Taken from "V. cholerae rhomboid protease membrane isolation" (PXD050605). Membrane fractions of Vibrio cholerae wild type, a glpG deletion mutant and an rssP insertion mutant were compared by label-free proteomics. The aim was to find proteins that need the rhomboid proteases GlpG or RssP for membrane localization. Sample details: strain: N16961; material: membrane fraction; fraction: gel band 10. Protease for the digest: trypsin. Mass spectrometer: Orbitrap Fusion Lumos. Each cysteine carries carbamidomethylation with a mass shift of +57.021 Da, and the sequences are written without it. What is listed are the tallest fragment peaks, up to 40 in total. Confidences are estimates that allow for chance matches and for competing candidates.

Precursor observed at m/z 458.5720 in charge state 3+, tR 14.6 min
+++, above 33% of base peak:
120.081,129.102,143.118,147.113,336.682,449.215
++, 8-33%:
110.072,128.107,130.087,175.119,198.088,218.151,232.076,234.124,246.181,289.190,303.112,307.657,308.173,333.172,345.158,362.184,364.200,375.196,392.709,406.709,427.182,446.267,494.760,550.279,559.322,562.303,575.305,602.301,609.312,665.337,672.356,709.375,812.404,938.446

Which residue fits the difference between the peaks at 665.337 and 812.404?
They sit 147.067 apart, and that matches phenylalanine (F) (residue mass 147.068).

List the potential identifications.
- GLHKNDFICAAK, 99%

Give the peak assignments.
120.081: F immonium
129.102: y1-H2O
449.215: y4
143.118: a2
147.113: y1
562.303: y5
110.072: H immonium
130.087: y1-NH3
218.151: y2
602.301: y10^2+
289.190: y3
303.112: int. CAA
812.404: b7
345.158: int. ICA
709.375: y6
333.172: b6^2+
665.337: b6
232.076: int. CA
308.173: b3
406.709: b7^2+
938.446: y8

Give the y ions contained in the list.
y1, y2, y3, y4, y5, y6, y8 and y10.

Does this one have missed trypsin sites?
The number of missed sites is 1: after K4.